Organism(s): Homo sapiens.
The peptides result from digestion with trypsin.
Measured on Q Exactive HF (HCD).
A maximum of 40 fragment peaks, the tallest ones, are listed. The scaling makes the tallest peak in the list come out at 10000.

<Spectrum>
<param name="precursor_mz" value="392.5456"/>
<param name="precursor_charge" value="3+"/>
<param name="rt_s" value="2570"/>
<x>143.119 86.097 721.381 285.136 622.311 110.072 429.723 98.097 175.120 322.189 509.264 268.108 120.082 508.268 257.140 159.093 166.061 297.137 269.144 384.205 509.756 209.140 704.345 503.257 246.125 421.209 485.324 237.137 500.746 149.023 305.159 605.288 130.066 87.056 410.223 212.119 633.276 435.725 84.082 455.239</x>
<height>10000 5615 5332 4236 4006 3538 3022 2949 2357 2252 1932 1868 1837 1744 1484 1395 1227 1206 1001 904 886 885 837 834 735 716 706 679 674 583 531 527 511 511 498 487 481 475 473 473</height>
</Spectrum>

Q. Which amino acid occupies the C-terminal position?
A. Arginine (R)

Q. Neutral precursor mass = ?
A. That works out to 1174.615 Da: (m/z − 1.00728) × 3.

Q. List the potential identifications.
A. [Carbamidomethyl]-IFHVNWFR
Confidence in the match: high

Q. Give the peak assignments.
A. 143.119 -> a1; 86.097 -> immonium L/I; 721.381 -> y5; 285.136 -> FH internal; 622.311 -> y4; 110.072 -> immonium H; 429.723 -> y6^2; 175.120 -> y1; 322.189 -> y2; 120.082 -> immonium F; 508.268 -> y3; 257.140 -> FH-CO internal; 159.093 -> immonium W; 384.205 -> FHV internal; 209.140 -> HV-CO internal; 503.257 -> y7^2; 246.125 -> y3-NH3^2; 421.209 -> y6-NH3^2; 237.137 -> HV internal; 305.159 -> y2-NH3; 605.288 -> y4-NH3; 87.056 -> immonium N; 455.239 -> b3

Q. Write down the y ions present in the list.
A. y1, y2, y3, y4, y5, y6 and y7.

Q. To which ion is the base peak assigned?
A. The ion observed at m/z 143.119 is a1. It represents the first residue (I), charge 1+, minus CO.

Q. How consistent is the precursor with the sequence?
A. The error is +9.7 ppm relative to the theoretical m/z of 392.5418.